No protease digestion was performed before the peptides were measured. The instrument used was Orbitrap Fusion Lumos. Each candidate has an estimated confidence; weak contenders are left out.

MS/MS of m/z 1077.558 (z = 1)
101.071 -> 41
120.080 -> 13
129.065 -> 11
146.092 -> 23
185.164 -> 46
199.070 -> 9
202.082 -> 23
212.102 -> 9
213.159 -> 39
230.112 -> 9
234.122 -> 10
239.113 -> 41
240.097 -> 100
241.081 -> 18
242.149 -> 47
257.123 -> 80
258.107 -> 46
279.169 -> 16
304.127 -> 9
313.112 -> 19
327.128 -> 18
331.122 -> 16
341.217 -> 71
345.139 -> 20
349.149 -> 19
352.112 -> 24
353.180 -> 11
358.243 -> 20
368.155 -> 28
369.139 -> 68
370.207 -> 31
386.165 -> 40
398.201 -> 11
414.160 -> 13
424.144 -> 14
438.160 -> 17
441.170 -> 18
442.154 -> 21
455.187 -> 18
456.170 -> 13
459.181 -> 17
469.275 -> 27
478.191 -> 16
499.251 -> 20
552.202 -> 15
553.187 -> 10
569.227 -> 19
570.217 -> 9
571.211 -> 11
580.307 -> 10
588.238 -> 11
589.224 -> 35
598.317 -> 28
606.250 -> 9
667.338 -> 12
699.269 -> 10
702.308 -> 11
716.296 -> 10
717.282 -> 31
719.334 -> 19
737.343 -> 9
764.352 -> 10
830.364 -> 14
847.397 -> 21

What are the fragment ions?
279.169 [y2+ +FL] | 737.343 [y6+] | 213.159 [b2+ +VL] | 341.217 [b3+ +Q] | 469.275 [b4+ +Q] | 598.317 [b5+ +E] | 719.334 [y6-H2O+] | 847.397 [y7-H2O+] | 580.307 [b5-H2O+] | 667.338 [b6-H2O+] | 185.164 [a2+] | 313.112 [int. ESN-H2O] | 327.128 [int. QES-H2O] | 331.122 [int. ESN] | 345.139 [int. QES] | 349.149 [int. SNF] | 368.155 [int. QQE-H2O] | 370.207 [int. LQQ] | 386.165 [int. QQE] | 459.181 [int. QESN] | 478.191 [int. ESNF] | 499.251 [int. LQQE] | 101.071 [immonium Q] | 120.080 [immonium F]

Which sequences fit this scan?
VLQQESNFL (high)